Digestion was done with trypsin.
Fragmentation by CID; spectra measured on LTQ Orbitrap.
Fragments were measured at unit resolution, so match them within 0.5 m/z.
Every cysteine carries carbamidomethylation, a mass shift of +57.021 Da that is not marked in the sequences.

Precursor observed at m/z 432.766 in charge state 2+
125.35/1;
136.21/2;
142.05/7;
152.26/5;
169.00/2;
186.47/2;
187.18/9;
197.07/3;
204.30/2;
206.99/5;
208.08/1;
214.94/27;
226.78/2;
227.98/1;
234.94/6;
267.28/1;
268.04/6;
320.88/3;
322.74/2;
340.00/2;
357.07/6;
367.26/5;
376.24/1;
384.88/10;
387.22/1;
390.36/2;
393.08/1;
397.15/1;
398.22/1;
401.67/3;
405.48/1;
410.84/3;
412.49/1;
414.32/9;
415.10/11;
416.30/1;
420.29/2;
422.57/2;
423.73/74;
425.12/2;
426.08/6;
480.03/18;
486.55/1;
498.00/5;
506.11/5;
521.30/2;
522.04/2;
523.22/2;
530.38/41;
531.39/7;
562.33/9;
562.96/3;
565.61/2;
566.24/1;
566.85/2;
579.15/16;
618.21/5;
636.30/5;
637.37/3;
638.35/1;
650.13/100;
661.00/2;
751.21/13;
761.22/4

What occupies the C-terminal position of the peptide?
K, lysine.

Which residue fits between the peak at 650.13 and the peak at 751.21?
Gap: 101.08 | Match: threonine (T) | Residue mass: 101.05

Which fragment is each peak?
mz,ion
480.03,y4
579.15,y5
650.13,y6
751.21,y7
214.94,b2
498.00,b5
268.04,b3-H2O
357.07,a4
423.73,parent-H2O^2

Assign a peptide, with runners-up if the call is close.
1. LTAVIYGK, 99%

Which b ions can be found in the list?
b2 and b5.